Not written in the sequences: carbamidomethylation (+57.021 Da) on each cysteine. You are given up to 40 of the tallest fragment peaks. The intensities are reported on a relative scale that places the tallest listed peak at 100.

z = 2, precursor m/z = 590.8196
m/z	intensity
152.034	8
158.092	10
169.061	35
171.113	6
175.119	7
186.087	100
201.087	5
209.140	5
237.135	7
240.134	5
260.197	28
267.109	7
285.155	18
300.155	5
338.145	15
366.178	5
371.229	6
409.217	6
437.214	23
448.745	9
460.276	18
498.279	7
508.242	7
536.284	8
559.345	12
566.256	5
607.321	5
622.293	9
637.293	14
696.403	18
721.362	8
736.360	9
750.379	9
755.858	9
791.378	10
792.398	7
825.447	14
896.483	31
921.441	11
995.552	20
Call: GQVAEHVAELK, very strong
Modified residues: none
Elemental formula: C51H85N15O17
Calculated mass: 1179.6248 Da
Precursor mass error: -0.1 ppm
Backbone bonds with an ion: 8 of 10
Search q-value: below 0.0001
Protein match: Bifunctional protein FolD 1/3 (folD1, Q5LNV2)
Protein positions: 17-27
Taxon: Ruegeria pomeroyi
Fragment matches: 158.092: a2, 169.061: b2-NH3, 171.113: VA internal, 186.087: b2, 201.087: AE internal, 209.140: HV-CO internal, 237.135: HV internal, 260.197: y2, 267.109: EH internal, 285.155: b3, 300.155: VAE internal, 338.145: AEH internal, 366.178: EHV internal, 371.229: y3-H2O, 437.214: VAEH internal, 448.745: y8 2+, 460.276: y4, 498.279: y9 2+, 559.345: y5, 622.293: b6, 696.403: y6, 721.362: b7, 792.398: b8, 825.447: y7, 896.483: y8, 921.441: b9, 995.552: y9

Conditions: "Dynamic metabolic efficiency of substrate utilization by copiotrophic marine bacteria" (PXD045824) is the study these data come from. The study's record names Alteromonas macleodii and Ruegeria pomeroyi DSS-3. The sample: strain: DSS-3; material: cells; medium: glucose + acetate. Proteins were cut into peptides with trypsin. MS/MS acquired on Orbitrap Fusion.